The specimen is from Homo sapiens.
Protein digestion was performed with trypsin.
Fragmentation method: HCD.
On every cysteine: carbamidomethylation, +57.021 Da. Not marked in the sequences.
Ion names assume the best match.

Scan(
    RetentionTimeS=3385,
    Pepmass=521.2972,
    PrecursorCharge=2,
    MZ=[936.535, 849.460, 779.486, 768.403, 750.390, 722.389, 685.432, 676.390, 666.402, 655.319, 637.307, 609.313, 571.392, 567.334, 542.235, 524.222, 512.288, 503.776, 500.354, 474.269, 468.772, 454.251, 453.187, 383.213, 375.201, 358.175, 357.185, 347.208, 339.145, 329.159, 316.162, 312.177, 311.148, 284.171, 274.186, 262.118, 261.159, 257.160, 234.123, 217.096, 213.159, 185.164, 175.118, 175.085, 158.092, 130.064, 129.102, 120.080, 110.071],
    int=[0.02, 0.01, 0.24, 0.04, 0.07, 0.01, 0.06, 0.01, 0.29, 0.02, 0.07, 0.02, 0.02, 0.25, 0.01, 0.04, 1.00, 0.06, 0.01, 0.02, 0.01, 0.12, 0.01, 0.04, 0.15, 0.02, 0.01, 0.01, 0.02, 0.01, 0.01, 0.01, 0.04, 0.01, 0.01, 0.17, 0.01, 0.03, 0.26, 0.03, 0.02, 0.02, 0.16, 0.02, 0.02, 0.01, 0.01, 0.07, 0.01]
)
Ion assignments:
- 175.118: y1 +R
- 312.177: y2 +H
- 383.213: y3 +A
- 454.251: y4 +A
- 567.334: y5 +L
- 284.171: y5++
- 666.402: y6 +V
- 779.486: y7 +L
- 262.118: b2 +NF
- 375.201: b3 +L
- 474.269: b4 +V
- 158.092: y1-NH3
- 358.175: b3-NH3
- 849.460: b8-NH3
- 234.123: a2
- 347.208: a3
- 512.288: prec-NH3++
- 185.164: int. LV-CO
- 213.159: int. LV
- 261.159: int. FL
- 110.071: immonium H
- 120.080: immonium F
Rank 1: NFLVLAAHR picked at isotope +1 (confidence 0.90)
Modified residues: none
Molecular formula: C48H77N15O11
Taxon: Homo sapiens
Neutral mass: 1040.580 Da (M+1 peak)